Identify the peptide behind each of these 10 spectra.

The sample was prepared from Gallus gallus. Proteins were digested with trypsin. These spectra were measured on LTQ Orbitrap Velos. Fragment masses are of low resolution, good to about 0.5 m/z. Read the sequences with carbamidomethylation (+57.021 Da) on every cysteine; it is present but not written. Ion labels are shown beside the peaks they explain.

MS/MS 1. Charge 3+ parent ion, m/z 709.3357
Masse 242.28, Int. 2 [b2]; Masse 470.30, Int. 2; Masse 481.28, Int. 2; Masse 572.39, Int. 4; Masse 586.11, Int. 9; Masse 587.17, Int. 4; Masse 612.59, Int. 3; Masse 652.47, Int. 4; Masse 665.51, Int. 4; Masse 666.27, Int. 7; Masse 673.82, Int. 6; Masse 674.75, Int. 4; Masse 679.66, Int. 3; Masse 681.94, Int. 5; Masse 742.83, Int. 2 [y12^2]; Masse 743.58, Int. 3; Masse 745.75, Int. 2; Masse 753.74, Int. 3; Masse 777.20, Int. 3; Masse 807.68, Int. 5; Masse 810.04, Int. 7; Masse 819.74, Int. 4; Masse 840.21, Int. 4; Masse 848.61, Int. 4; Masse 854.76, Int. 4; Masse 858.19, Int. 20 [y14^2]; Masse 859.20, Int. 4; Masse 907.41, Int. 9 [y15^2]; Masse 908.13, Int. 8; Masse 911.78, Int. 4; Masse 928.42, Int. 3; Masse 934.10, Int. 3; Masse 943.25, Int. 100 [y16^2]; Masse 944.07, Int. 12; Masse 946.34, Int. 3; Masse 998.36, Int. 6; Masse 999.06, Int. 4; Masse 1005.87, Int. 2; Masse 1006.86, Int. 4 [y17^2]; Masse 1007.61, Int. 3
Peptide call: IQAVTEAEDDDWFETKTK - 90%
Calculated mass: 2124.9851 Da
Protein match: Small acidic protein-like domain-containing protein (A0A8V0Z2L1)

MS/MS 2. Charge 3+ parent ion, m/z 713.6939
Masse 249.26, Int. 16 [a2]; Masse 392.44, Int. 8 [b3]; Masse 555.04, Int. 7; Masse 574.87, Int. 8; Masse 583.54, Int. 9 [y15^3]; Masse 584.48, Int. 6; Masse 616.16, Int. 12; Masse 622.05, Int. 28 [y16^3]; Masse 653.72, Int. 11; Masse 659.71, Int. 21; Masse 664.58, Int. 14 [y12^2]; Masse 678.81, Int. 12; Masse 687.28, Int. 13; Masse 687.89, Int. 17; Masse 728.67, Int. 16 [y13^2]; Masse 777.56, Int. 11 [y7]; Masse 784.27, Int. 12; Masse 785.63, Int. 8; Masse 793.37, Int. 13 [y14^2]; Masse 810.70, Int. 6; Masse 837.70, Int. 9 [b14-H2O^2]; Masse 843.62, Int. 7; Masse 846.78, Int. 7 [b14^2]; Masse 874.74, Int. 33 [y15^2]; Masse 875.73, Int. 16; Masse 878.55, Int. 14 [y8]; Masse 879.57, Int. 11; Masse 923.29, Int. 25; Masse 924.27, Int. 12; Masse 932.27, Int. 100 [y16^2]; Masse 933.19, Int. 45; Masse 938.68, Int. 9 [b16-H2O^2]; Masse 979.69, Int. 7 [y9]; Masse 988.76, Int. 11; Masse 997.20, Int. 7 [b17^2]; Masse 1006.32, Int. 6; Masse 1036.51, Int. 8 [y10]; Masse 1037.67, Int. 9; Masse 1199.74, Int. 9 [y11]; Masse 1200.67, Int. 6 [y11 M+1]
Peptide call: YLDYEKKYGTTETVMAVK - 99%
Calculated mass: 2138.0606 Da
Protein match: Protein RRP5 homolog (PDCD11, A0A8V0ZNQ3)

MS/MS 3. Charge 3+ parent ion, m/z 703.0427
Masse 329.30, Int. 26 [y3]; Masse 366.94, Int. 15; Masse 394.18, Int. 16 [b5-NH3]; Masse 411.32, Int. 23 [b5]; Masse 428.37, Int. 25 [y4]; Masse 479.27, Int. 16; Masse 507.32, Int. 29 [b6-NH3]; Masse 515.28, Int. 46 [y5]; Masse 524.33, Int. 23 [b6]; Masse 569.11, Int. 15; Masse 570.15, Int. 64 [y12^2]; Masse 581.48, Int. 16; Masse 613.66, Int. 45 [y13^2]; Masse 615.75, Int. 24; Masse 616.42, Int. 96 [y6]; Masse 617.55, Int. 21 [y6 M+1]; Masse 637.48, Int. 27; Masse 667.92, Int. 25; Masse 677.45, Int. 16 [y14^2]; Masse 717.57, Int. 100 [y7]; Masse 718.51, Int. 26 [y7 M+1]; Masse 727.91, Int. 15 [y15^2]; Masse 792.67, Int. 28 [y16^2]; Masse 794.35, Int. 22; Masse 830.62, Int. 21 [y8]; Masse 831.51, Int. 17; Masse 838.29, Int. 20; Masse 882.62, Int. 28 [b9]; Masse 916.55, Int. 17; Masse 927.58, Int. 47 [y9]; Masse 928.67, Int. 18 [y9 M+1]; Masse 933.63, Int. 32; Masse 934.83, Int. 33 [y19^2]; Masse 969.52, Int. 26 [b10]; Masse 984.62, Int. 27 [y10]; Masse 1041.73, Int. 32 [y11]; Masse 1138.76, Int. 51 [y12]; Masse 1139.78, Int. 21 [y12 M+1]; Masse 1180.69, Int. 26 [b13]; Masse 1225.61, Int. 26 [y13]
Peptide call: APAGNLETKSPGGPLTTSVGPR - 99%
Calculated mass: 2106.1069 Da
Protein match: Ribosomal oxygenase 1 (RIOX1, Q5ZMM1)

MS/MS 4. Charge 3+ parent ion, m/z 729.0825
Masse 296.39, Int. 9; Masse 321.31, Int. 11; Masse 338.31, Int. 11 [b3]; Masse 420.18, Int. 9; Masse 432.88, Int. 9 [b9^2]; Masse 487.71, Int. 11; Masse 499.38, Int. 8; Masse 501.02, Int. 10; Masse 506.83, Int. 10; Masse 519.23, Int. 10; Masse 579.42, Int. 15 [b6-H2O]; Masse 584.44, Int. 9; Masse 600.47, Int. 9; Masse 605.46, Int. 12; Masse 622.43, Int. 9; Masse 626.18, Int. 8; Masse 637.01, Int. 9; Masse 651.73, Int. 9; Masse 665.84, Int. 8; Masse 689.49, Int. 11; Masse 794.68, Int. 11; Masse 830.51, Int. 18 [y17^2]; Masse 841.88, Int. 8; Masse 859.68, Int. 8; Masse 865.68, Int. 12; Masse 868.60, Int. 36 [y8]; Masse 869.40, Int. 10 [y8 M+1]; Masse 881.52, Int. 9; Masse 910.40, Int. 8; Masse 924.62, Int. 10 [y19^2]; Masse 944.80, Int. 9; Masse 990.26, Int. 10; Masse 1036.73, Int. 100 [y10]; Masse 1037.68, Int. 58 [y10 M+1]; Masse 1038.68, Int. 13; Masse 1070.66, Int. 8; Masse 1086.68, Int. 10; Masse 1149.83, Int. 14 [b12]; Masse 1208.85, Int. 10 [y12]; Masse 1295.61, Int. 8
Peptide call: SLHSTAPAVLTAPAPTQPVAKK - 90%
Calculated mass: 2184.2267 Da

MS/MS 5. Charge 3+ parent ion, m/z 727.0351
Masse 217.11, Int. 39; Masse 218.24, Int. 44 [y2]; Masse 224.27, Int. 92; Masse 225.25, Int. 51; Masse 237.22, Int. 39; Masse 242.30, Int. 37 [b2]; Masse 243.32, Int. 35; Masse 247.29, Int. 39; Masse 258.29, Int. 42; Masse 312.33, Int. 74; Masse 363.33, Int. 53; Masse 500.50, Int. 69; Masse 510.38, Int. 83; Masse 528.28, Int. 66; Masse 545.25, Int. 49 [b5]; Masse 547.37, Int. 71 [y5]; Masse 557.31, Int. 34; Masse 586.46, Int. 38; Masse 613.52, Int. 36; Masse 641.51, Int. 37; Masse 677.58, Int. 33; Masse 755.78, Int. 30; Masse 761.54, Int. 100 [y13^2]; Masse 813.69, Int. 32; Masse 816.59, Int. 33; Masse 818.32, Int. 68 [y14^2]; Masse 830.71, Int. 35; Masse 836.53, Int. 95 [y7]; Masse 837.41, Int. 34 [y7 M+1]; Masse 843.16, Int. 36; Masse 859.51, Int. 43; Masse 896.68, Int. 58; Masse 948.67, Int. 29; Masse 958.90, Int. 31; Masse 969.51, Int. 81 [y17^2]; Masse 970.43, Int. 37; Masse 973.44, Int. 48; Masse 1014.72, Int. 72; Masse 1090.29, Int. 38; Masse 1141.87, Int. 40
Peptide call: QLSSEISSLRELCESIEAK - 90%
Calculated mass: 2178.0838 Da
Protein match: Structural maintenance of chromosomes protein 2 (SMC2, Q90988)

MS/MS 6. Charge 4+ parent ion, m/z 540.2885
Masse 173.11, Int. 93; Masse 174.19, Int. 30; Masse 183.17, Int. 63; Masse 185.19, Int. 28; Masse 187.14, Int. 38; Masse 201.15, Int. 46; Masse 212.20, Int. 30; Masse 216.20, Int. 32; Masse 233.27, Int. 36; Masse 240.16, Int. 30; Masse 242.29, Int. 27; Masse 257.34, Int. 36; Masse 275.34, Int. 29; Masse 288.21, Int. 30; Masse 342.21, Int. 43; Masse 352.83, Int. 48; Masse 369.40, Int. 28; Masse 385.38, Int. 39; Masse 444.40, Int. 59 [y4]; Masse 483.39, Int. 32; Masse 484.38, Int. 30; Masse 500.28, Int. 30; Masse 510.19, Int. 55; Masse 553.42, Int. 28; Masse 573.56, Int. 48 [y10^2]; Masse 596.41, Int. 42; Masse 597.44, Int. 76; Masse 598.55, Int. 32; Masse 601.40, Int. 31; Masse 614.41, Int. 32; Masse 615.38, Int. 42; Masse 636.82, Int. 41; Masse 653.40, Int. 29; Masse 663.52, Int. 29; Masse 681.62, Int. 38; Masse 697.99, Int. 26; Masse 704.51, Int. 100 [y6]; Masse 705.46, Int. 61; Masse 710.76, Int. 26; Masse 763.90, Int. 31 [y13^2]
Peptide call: QETWSPFHISLKPYPISK - 90%
Calculated mass: 2157.1259 Da
Protein match: Chromatin-remodeling ATPase INO80 (INO80, A0A8V0ZPN6)

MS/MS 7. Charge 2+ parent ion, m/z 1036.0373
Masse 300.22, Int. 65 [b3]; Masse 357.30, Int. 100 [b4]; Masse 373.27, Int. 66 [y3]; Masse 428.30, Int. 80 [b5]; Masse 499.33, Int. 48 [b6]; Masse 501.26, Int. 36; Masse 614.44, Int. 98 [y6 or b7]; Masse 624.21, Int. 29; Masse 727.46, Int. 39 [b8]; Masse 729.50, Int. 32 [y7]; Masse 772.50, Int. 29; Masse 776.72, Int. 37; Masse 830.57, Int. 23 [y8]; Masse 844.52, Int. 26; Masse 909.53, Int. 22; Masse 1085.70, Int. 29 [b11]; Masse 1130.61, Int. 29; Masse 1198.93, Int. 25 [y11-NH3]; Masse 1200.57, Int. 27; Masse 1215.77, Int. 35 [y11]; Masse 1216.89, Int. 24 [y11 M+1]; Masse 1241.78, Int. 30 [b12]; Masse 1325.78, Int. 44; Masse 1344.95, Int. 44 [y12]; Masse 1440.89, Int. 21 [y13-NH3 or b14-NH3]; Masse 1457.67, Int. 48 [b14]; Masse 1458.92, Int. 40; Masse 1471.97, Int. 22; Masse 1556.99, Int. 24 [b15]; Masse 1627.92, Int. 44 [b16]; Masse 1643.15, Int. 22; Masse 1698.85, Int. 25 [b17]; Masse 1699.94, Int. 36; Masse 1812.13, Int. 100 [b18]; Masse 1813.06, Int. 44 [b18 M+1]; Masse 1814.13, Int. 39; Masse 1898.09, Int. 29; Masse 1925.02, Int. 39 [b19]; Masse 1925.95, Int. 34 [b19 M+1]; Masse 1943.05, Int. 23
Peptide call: [+42.0106]-AEGGAADLETQRTDVAALLK - 99%
Calculated mass: 2070.0593 Da

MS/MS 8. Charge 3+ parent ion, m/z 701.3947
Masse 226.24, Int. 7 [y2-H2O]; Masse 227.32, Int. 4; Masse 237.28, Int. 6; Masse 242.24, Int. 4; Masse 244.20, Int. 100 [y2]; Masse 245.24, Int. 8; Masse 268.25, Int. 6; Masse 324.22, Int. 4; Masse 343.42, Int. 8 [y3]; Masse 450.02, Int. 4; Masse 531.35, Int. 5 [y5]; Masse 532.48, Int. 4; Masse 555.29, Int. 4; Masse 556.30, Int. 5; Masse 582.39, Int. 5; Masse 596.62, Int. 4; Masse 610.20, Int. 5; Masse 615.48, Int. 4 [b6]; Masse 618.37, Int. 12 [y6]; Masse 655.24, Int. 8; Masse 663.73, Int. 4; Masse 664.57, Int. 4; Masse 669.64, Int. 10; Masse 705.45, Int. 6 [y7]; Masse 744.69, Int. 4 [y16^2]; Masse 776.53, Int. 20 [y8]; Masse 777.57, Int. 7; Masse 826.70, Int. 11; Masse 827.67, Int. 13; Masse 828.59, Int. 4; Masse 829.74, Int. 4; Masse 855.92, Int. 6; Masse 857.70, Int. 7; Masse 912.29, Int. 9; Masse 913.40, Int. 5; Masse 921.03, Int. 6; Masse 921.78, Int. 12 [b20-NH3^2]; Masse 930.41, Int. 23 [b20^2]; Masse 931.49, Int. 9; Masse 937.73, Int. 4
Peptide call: LLTSSLKPAVASSAASSTSVPK - 90%
Calculated mass: 2101.1630 Da
Protein match: Ubinuclein 1 (UBN1, A0A8V0Z6R0)

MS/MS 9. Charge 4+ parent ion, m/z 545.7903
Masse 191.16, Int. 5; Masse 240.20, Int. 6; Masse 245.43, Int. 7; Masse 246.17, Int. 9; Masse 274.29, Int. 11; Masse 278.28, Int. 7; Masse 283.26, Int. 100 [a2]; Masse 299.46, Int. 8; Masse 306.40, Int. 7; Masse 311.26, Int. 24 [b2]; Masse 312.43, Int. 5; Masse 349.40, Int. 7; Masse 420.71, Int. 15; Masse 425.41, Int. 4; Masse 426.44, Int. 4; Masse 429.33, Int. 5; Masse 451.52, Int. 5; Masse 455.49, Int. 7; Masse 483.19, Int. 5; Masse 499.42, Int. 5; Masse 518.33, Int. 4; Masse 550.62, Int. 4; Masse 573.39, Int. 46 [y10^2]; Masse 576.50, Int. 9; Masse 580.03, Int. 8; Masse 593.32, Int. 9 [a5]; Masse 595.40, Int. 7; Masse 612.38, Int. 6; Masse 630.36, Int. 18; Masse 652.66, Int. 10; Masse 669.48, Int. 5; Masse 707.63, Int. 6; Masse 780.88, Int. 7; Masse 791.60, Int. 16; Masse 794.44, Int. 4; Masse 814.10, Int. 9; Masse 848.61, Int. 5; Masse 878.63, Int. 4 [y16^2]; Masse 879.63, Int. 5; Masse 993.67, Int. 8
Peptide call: FYNPVTSLLKPAGEKDSWK - 90%
Calculated mass: 2179.1314 Da
Protein match: BMS1, ribosome biosis factor (BMS1, A0A8V0YGR9)

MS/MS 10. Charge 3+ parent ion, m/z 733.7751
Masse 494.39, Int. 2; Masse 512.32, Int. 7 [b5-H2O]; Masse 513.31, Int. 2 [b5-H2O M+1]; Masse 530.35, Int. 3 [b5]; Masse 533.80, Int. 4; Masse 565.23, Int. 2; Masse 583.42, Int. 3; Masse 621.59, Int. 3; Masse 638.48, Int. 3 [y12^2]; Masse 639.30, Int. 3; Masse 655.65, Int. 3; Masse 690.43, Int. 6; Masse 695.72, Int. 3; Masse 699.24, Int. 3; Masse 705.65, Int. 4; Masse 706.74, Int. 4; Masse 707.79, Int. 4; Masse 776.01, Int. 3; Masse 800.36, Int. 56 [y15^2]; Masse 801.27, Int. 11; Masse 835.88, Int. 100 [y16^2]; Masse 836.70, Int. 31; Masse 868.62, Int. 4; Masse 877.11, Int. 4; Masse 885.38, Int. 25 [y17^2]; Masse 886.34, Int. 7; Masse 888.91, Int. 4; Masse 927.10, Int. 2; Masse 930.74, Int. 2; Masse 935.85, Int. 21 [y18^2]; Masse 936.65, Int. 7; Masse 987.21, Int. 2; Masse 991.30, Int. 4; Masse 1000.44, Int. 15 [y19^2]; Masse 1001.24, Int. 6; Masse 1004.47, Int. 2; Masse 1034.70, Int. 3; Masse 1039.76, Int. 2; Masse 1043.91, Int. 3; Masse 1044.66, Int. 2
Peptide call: LSETVAPLLGLTSILALGFKR - 90%
Calculated mass: 2198.3038 Da
Protein match: Ribonuclease P/MRP subunit p38 (RPP38, A0A8V0XHF2)